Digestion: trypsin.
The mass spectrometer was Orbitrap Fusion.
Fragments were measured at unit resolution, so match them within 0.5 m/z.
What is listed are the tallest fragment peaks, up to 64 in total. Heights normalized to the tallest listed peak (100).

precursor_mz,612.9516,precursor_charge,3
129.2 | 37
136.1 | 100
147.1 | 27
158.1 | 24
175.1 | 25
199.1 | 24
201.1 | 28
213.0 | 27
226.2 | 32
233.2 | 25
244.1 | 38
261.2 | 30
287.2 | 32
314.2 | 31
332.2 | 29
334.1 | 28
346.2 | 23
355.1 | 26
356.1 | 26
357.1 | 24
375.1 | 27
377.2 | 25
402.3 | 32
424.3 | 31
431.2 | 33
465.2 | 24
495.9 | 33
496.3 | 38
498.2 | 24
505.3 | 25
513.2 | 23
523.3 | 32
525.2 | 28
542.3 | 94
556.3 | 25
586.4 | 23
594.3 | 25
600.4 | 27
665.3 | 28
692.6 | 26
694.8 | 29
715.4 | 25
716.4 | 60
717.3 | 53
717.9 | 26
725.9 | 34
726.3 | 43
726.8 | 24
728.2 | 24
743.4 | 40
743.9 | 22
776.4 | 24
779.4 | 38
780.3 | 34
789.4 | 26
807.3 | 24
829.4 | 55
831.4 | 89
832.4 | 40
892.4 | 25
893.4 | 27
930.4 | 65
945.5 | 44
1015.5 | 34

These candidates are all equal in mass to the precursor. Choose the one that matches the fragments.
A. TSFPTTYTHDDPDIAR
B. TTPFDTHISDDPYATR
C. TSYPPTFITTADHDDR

Option C. Series b and y, matched ions: 2 for A, 2 for B and 10 for C.

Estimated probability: 99%
Explained peaks: Imm-Y 136.1, y4 542.3, y8 930.4, y7 829.4, y13++ 743.4, b9-H2O++ or y13+++ 495.9, y11+++ or b4-H2O 431.2, y12++ 694.8, b3-H2O 334.1, y4-NH3 525.2, y1 175.1, b7-H2O 776.4, y6 728.2, y1-NH3 158.1